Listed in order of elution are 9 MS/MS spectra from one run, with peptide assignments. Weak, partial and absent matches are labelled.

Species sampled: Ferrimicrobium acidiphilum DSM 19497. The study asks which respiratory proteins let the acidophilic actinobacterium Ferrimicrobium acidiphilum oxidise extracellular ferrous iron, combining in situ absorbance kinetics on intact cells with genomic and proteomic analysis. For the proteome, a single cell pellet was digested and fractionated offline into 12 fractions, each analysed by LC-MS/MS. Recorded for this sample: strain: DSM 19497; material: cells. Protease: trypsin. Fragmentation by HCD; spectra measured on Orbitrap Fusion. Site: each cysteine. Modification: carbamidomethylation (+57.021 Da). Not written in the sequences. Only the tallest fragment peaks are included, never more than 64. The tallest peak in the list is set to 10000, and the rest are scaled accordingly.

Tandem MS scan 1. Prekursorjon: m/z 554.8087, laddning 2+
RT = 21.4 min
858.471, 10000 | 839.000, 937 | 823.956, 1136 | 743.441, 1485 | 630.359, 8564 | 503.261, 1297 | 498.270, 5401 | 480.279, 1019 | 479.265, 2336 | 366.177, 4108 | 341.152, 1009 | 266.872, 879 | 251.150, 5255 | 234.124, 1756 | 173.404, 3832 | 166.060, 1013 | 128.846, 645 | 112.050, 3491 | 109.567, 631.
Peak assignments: 858.471 -> y8 | 630.359 -> y6 | 498.270 -> y9^2 | 251.150 -> b2 | 366.177 -> b3 | 479.265 -> b4 | 743.441 -> y7
Candidate: LHDIPTTVGR (90%)
Elemental formula: C48H81N15O15; Cleavages seen: 4 of 9; Protein match: Orotidine 5'-phosphate decarboxylase (pyrF, A0A0D8FSU2); Protein positions: 90-99; Measured neutral mass: 1107.603 Da

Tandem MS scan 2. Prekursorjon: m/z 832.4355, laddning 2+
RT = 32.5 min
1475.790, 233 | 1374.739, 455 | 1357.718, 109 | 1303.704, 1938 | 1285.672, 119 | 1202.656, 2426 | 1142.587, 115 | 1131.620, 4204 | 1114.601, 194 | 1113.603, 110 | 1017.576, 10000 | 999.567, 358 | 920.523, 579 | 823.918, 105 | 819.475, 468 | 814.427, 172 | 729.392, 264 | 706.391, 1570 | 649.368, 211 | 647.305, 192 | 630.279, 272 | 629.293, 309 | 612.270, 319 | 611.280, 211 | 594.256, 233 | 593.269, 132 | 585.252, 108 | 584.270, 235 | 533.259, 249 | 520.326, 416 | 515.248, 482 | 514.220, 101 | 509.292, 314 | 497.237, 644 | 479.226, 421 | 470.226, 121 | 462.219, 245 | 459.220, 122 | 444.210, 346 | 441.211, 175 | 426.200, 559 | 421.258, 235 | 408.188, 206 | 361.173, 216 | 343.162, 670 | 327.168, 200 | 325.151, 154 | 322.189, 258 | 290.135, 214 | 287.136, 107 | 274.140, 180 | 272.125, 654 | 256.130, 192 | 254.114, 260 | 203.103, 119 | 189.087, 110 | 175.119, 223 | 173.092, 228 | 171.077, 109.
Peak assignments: 1017.576 -> y9 | 1131.620 -> y10 | 1202.656 -> y11 | 1303.704 -> y12 | 706.391 -> y6 | 343.162 -> b4-18 | 272.125 -> b3-18 | 920.523 -> y8 | 515.248 -> b6-18 | 819.475 -> y7 | 1374.739 -> y13 | 520.326 -> y4 | 999.567 -> y9-18 | 444.210 -> b5-18 | 509.292 -> y9^2 | 629.293 -> b7-18 | 630.279 -> b7-17 | 729.392 -> y14-18^2 | 322.189 -> y2 | 533.259 -> b6 | 462.219 -> b5 | 421.258 -> y3 | 1475.790 -> y14 | 173.092 -> TA internal | 175.119 -> y1 | 361.173 -> b4 | 290.135 -> b3 | 649.368 -> y5 | 1114.601 -> y10-17 | 256.130 -> TTA-18 internal | 647.305 -> b7 | 274.140 -> TTA internal | 203.103 -> TT internal | 1113.603 -> y10-18 | 189.087 -> b2 | 171.077 -> b2-18 | 1357.718 -> y13-17 | 287.136 -> TAN internal | 823.918 -> parent-17^2
Candidate: STTATANPTLGEVVFR (99%)
Elemental formula: C72H118N20O25; Cleavages seen: 14 of 15; Protein match: HicB-like antitoxin of toxin-antitoxin system domain-containing protein (FEAC_13930, A0A0D8FUV5); Protein positions: 175-190; Measured neutral mass: 1662.856 Da

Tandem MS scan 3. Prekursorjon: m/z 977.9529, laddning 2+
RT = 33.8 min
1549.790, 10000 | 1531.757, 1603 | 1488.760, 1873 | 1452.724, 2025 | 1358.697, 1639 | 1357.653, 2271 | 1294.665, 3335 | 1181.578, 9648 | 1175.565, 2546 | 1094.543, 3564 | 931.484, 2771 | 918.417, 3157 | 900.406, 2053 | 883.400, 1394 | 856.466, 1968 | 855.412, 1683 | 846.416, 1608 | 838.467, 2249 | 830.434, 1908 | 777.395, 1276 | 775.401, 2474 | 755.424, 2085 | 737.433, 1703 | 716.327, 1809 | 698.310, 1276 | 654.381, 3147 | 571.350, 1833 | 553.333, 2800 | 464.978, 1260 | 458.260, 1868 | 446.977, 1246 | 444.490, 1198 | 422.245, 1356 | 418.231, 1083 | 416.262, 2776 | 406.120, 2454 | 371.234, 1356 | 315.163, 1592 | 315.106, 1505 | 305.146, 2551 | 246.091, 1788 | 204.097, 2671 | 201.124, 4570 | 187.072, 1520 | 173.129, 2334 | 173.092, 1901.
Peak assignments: 1549.790 -> y15 | 1181.578 -> y11 | 201.124 -> IS internal | 1094.543 -> y10 | 1294.665 -> y12 | 416.262 -> y4 | 931.484 -> y9 | 775.401 -> y15^2 | 406.120 -> b3 | 173.129 -> IS-28 internal | 1452.724 -> y14 | 830.434 -> y8 | 173.092 -> TA internal | 246.091 -> b2 | 855.412 -> y16^2 | 846.416 -> y16-18^2 | 1531.757 -> y15-18 | 187.072 -> AD internal
Candidate: MNCPGTISYTADLDAGLR (99%)
Elemental formula: C81H131N23O29S2; Cleavages seen: 9 of 17; Protein match: Stress responsive A/B barrel domain protein (FEAC_00240, A0A0D8FXT5); Protein positions: 29-46; Measured neutral mass: 1953.891 Da

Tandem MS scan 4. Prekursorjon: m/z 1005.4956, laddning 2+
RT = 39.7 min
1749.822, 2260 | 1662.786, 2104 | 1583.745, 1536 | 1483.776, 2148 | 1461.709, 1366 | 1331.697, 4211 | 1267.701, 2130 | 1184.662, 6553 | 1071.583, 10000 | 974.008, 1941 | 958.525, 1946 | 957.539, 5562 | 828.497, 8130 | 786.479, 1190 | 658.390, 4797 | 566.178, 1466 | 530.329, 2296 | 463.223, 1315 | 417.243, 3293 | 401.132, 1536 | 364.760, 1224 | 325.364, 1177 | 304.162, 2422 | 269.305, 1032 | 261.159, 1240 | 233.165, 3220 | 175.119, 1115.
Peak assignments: 1071.583 -> y9 | 828.497 -> y7 | 1184.662 -> y10 | 957.539 -> y8 | 658.390 -> y5 | 1331.697 -> y11 | 417.243 -> y3 | 233.165 -> a2 | 304.162 -> y2 | 530.329 -> y4 | 1749.822 -> y15 | 1483.776 -> y13-64 | 1267.701 -> y11-64 | 1662.786 -> y14 | 463.223 -> b4 | 261.159 -> b2 | 175.119 -> y1
Candidate: FLSDSEM(+15.99)LNEGLQLIER (99%)
Elemental formula: C86H140N22O31S; Cleavages seen: 13 of 16; Protein match: Spermatogenesis-associated protein 20-like TRX domain-containing protein (FEAC_24480, A0A0D8FU97); Protein positions: 429-445; Measured neutral mass: 2008.977 Da

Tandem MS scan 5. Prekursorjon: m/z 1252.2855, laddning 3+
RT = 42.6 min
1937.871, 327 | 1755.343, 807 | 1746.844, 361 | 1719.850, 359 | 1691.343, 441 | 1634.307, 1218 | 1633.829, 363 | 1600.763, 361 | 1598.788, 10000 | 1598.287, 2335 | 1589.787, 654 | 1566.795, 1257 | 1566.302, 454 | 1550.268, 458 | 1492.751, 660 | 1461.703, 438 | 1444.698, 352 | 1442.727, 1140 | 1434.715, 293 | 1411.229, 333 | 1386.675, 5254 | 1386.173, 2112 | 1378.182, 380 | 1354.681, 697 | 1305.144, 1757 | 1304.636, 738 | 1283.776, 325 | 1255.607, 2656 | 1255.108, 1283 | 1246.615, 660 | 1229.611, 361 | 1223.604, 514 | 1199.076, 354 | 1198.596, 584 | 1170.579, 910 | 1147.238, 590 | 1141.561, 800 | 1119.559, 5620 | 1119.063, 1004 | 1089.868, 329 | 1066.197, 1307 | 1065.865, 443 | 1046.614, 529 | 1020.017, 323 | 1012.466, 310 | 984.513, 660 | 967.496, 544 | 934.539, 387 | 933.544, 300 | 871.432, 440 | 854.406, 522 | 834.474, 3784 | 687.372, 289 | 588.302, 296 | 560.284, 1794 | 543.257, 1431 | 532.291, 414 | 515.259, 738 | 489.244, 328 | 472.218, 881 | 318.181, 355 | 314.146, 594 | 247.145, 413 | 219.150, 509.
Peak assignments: 1386.675 -> y25^2+i | 834.474 -> y7 | 1255.607 -> y23^2+i | 1598.287 -> y29^2 | 1386.173 -> y25^2 | 560.284 -> b6 | 1305.144 -> y24^2+i | 543.257 -> b6-17 | 1255.108 -> y23^2 | 1442.727 -> y26^2 | 472.218 -> b5-17 | 1304.636 -> y24^2 | 984.513 -> b10 | 1246.615 -> parent-17^3 | 1589.787 -> y29-17^2 | 314.146 -> AGNA internal | 967.496 -> b10-17 | 1046.614 -> y9 | 854.406 -> b9-17 | 219.150 -> a2 | 871.432 -> b9 | 532.291 -> a6 | 247.145 -> b2 | 1633.829 -> y30^2 | 1229.611 -> b12-17 | 318.181 -> b3 | 489.244 -> b5 | 933.544 -> y8 | 588.302 -> PDVIY internal | 687.372 -> PDVIYV internal
Candidate: FVAGNAPDVIYVNNGGESSTFM(+15.99)ADHVLVPLNSYIK (90%)
Elemental formula: C169H256N42O53S; Cleavages seen: 11 of 34; Protein match: Multiple sugar-binding protein (msmE, A0A0D8FU92); Protein positions: 54-88; Measured neutral mass: 3753.835 Da

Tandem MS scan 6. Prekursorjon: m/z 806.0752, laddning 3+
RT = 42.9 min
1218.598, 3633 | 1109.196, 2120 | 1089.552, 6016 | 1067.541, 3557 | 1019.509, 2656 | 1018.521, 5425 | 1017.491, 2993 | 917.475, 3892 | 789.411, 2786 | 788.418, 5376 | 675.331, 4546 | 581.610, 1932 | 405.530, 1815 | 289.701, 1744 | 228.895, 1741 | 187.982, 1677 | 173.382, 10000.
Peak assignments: 1089.552 -> y9 | 1018.521 -> y8 | 788.418 -> y6 | 675.331 -> y5 | 917.475 -> y7 | 1218.598 -> y10 | 1067.541 -> b11-18
Candidate: LAENAASVEISLEATELEEIER (90%)
Elemental formula: C102H170N26O41; Cleavages seen: 6 of 21; Protein match: General stress protein 69 (yhdN3, A0A0D8FR33); Protein positions: 285-306; Measured neutral mass: 2415.204 Da

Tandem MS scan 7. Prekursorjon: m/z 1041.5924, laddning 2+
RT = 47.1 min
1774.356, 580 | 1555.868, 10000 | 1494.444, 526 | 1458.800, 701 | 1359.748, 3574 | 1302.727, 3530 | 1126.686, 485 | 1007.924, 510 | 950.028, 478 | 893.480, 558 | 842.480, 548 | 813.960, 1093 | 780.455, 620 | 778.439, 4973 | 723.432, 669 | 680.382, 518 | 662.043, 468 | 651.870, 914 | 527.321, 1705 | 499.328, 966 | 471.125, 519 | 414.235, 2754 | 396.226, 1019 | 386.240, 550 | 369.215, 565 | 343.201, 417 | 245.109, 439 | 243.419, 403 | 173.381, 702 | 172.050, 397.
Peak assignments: 1555.868 -> y15 | 778.439 -> y15^2 | 1359.748 -> y13 | 1302.727 -> y12 | 527.321 -> b6 | 813.960 -> y16^2 | 499.328 -> a6 | 651.870 -> y12^2 | 1458.800 -> y14 | 723.432 -> b8 | 780.455 -> b9 | 842.480 -> y17^2 | 680.382 -> y13^2 | 343.201 -> AITG internal
Candidate: LAITGAPVGPPLFTSMAILGR (90%)
Elemental formula: C96H160N24O25S; Cleavages seen: 6 of 20; Protein match: Glutamate--tRNA ligase (gltX, A0A0D8FW12); Protein positions: 427-447; Measured neutral mass: 2081.170 Da

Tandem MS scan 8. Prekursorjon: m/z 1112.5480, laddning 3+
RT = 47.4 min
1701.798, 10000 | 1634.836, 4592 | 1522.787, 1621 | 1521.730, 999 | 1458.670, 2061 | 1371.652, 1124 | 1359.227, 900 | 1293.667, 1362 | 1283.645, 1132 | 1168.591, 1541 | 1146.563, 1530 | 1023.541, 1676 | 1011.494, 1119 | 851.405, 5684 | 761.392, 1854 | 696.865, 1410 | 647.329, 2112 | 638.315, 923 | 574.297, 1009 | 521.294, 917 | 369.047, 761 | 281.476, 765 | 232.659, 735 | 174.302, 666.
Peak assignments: 1701.798 -> y16 | 851.405 -> y16^2 | 1634.836 -> b15 | 647.329 -> b12^2 | 761.392 -> b14^2 | 1168.591 -> y11 | 1146.563 -> b11 | 696.865 -> b13^2 | 1293.667 -> b12 | 638.315 -> b12-18^2 | 521.294 -> y5
Candidate: YSGSPKPTLSQFVELPFSSDSAEFNVLSSSK (60%); alternatively anything else (40%)
Measured neutral mass: 3334.622 Da

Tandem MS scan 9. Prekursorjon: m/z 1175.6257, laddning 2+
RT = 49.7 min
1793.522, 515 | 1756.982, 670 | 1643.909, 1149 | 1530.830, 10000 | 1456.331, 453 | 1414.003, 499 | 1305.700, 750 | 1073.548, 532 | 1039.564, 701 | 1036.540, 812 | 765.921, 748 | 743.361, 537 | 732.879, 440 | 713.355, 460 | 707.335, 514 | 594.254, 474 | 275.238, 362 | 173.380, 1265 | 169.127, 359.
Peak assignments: 1530.830 -> y14 | 1643.909 -> y15 | 1036.540 -> y9 | 1305.700 -> y12 | 765.921 -> y14^2 | 1756.982 -> y16 | 707.335 -> b6 | 594.254 -> b5
Candidate: FMTDVLLPQGLVTAADLNLYR (90%)
Elemental formula: C107H172N26O31S; Cleavages seen: 5 of 20; Protein match: LOG family protein ORF6 in fasciation locus (fas6, A0A0D8FYU0); Protein positions: 216-236; Measured neutral mass: 2349.237 Da